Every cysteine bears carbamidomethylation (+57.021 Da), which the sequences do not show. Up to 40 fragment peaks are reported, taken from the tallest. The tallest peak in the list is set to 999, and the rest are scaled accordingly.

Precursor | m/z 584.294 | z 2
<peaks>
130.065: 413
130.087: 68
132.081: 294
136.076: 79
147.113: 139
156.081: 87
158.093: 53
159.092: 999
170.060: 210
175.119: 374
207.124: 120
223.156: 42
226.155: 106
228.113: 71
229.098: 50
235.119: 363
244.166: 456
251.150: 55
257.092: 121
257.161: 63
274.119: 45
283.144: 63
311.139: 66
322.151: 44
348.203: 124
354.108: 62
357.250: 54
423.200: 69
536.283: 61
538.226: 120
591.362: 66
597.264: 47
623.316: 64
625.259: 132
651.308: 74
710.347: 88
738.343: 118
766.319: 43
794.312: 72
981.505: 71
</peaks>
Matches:
1. WSDTSPHIPK | 0.99
Elemental formula: C53H78N14O16
Matched intensity: 40%
Cleavages seen: 6 of 9
From protein: Plasminogen (PLG, A0A9L0SQ87)
Taxon: Equus caballus
Fragment ions:
y1-17: 130.09
y1: 147.11
immonium W: 159.09
y2-18: 226.16
y2: 244.17
b2: 274.12
int(SPH): 322.15
int(PHI): 348.20
y3: 357.25
int(TSPH): 423.20
y5: 591.36
y9: 981.51

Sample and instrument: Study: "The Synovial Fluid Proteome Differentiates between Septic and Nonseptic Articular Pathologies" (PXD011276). Species: Equus caballus. Sample conditions: material: synovial fluid; health: osteoarthritis; extract: ProteoMiner low-abundance protein enrichment, on-bead tryptic digest. The peptides come from proteins digested with trypsin. Spectra were acquired on Q Exactive.